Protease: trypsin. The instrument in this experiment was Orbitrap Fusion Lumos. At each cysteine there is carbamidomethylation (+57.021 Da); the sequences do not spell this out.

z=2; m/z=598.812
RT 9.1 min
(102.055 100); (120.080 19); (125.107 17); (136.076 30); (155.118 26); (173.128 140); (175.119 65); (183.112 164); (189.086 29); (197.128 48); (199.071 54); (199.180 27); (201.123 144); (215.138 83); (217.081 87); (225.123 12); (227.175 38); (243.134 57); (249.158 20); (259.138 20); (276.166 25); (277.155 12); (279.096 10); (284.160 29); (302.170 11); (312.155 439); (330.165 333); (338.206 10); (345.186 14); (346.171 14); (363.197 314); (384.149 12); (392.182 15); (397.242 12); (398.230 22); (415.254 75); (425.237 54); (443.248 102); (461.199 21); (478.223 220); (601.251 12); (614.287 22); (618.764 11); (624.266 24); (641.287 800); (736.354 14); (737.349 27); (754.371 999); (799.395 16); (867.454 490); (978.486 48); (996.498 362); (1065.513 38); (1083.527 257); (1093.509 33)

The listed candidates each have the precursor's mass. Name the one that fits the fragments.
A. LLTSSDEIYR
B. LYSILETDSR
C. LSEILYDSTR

LSEILYDSTR, option C.

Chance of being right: 99%
Labelled peaks:
102.055	immonium E
136.076	immonium Y
173.128	a2
175.119	y1
183.112	b2-H2O
189.086	ST internal
199.071	SE-H2O internal
199.180	IL-CO internal
201.123	b2
215.138	EI-CO internal
217.081	SE internal
225.123	EI-H2O internal
227.175	IL internal
243.134	EI internal
249.158	LY-CO internal
259.138	y2-NH3
276.166	y2
277.155	LY internal
279.096	YD internal
302.170	a3
312.155	b3-H2O
330.165	b3
345.186	y3-H2O
346.171	y3-NH3
363.197	y3
392.182	LYD internal
415.254	a4
425.237	b4-H2O
443.248	b4
461.199	y4-NH3
478.223	y4
624.266	y5-NH3
641.287	y5
736.354	y6-H2O
737.349	y6-NH3
754.371	y6
867.454	y7
978.486	y8-H2O
996.498	y8
1065.513	y9-H2O
1083.527	y9